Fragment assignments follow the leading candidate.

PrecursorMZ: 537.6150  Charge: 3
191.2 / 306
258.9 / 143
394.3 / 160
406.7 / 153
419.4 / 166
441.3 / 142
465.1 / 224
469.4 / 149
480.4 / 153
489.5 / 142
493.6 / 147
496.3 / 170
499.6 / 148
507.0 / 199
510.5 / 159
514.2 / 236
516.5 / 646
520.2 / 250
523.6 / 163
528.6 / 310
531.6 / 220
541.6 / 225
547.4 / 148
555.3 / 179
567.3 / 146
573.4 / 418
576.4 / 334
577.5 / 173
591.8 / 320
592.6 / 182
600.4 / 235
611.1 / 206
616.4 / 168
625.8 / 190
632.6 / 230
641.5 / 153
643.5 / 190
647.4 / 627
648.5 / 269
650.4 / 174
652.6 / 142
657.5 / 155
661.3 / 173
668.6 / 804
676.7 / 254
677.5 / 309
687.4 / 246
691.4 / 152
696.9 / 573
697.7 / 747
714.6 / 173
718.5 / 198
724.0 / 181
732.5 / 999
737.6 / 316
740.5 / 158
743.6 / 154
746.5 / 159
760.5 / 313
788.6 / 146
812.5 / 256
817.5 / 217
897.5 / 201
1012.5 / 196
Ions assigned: 489.5 y4 | 576.4 y5 | 647.4 y6 | 760.5 y7 | 897.5 y8 | 1012.5 y9 | 507.0 y9(2+) | 591.8 y11(2+) | 696.9 y13(2+) | 732.5 y14(2+) | 714.6 b7 | 191.2 a2
Match: M[Oxidation]APLGIDHLASSINR
Probability: 0.99
Alternative assignments: -
Calculated monoisotopic mass: 1609.8246 Da
Intensity explained: 27%
Bonds covered: 9 of 14
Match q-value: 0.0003
Protein: Heterogeneous nuclear ribonucleoprotein M isoform X2 (HNRNPM, A0A6J0SJE8)
Organism: Pogona vitticeps

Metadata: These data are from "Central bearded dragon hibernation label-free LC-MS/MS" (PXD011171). The sample comes from Pogona vitticeps. Digestion protease: trypsin. Data were collected on Orbitrap Fusion Lumos. Low-resolution MS/MS; allow 0.5 m/z on fragment masses.